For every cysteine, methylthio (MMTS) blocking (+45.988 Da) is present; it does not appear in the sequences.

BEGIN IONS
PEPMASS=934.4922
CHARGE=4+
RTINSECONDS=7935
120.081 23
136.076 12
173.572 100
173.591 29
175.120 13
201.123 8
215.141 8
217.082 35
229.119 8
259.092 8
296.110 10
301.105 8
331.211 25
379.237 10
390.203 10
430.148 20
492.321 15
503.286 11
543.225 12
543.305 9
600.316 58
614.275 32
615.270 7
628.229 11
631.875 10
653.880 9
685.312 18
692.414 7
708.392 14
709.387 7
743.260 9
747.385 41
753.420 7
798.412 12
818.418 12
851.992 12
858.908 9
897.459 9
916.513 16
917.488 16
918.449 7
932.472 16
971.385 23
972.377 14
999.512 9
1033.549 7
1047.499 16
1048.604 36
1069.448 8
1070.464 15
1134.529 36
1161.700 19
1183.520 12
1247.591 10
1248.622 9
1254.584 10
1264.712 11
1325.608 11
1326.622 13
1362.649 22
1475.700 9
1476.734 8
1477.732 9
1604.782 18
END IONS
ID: SEIPPALISLGEGLITAGAQLVELDLSDNAFGPDGVR (confidence 0.90)
PTMs: none; Theoretical neutral mass: 3733.9414 Da; Precursor error: -0.5 ppm; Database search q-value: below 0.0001; Neutral mass: 3733.940 Da
Marked peaks:
y6 600.316
y7 747.385
y11 1134.529
b2 217.082
y3 331.211
F immonium 120.081
y13 1362.649
y15 1604.782
y9 932.472
y10 1047.499
int PPALI 492.321
b7 708.392
y1 175.120
y8 818.418
b13 1264.712
int IPPA 379.237
y12 1247.591
y14 1475.700
y19-H2O²⁺ 999.512

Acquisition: The specimen is from Mus musculus. The sample: material: lacrimal gland; strain: BALB/c; health: healthy control; time: 38 weeks of age; extract: urea lysate, S-Trap tryptic digest. Proteins were digested with trypsin. MS/MS on Orbitrap Fusion ETD, fragmentation by HCD.